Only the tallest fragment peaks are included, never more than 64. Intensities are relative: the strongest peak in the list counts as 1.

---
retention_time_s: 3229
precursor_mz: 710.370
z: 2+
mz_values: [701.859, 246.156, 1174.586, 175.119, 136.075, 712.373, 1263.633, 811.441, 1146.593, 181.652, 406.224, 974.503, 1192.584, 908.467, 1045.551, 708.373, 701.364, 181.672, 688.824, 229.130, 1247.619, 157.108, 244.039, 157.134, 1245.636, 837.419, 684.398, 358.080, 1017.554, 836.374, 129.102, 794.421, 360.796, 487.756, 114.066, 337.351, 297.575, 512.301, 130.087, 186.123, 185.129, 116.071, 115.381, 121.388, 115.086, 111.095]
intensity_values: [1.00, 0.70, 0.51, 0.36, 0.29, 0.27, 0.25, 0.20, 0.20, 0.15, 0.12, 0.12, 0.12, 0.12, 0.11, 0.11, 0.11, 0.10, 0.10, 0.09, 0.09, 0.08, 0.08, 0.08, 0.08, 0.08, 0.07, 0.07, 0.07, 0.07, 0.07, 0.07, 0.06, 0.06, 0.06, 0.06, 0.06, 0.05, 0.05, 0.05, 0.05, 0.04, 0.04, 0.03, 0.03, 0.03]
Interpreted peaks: 701.859 is parent-NH3++; 246.156 is y2+; 1174.586 is b12+; 175.119 is y1+; 136.075 is imm Y; 712.373 is b8+; 1263.633 is y13+; 811.441 is b9+; 1146.593 is a12+; 406.224 is b9++; 974.503 is b10+; 1192.584 is y12+; 1045.551 is b11+; 708.373 is y6+; 701.364 is parent-H2O++; 229.130 is y2-NH3+; 157.108 is y1-H2O+; 837.419 is y7+; 794.421 is b9-NH3+; 487.756 is b10++
Best candidate: RAGGAVAEVYAEAR
Probability correct: 99%
PTMs: none; Elemental formula: C60H98N20O20; Calculated monoisotopic mass: 1418.7266 Da; Explained intensity: 73%; Backbone bonds with an ion: 9 of 13; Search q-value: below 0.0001; Protein: Alkyl hydroperoxide reductase Rv2159c (Rv2159c, O06218); Taxon: Mycobacterium tuberculosis; Stretches of unproven order: G3-A7

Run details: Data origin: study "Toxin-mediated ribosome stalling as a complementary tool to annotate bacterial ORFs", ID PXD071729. The sample originates from Mycobacterium tuberculosis H37Rv. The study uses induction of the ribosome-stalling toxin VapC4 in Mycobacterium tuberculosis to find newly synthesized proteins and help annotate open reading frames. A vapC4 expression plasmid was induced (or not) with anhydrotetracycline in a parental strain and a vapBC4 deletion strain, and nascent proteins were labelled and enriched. enzyme=trypsin. The data come from Orbitrap Eclipse.